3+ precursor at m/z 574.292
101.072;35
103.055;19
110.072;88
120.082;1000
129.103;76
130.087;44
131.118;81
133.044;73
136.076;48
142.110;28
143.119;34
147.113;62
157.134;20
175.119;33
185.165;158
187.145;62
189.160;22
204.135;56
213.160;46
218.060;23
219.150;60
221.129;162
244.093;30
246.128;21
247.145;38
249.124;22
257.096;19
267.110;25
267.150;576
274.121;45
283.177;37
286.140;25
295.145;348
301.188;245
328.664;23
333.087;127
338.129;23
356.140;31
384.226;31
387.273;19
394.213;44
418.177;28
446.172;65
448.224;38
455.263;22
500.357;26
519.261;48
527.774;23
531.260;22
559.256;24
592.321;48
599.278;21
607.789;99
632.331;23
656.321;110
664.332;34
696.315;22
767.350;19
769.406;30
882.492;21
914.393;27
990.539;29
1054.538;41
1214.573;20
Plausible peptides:
#1 FFVLC[+57.0215]GDLIHAM[+15.9949]PGK | 0.99
Mods: carbamidomethylation on C5 and oxidation on M12; Chemical formula: C79H121N19O20S2; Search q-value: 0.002; From protein: Serine/threonine-protein phosphatase CPPED1 (CPPED1, Q9BRF8); Location: 84-98; Order taken from the database: G6-D7
Peaks accounted for: {"y1": 147.11, "y2": 204.14, "y3": 301.19, "y4": 448.22, "y5": 519.26, "y6": 656.32, "y6++": 328.66, "y7": 769.41, "y8": 882.49, "y10": 1054.54, "y10++": 527.77, "y11": 1214.57, "y11++": 607.79, "y12++": 664.33, "b2": 295.15, "b3": 394.21, "y1-H2O": 129.10, "y1-NH3": 130.09, "y3-H2O": 283.18, "y4-CH4SO": 384.23, "y5-CH4SO": 455.26, "y6-CH4SO": 592.32, "y10-CH4SO": 990.54, "y11-NH3++": 599.28, "y12-CH4SO++": 632.33, "a2": 267.15, "int VL-CO": 185.17, "int VL": 213.16, "int C[+57.0215]G": 218.06, "int FV-CO": 219.15, "int LC[+57.0215]-CO": 246.13, "int FV": 247.15, "int LC[+57.0215]": 274.12, "int GDL": 286.14, "int C[+57.0215]GD": 333.09, "int HAM[+15.9949]": 356.14, "int LC[+57.0215]GD": 446.17, "H immonium": 110.07, "F immonium": 120.08, "C(cam) immonium": 133.04}

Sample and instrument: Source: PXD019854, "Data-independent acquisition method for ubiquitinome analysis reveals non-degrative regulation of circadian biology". The sample under study is from Homo sapiens. Sample details: strain: U2OS; material: cells; treatment: MG132 (proteasome inhibitor); dose: 10 µM; time: 4 h; medium: DMEM with 10% fetal bovine serum; extract: diGly (K-ε-GG) antibody enrichment; fraction: pool P2. The peptides result from digestion with trypsin. Which instrument and fragmentation? Q Exactive and HCD.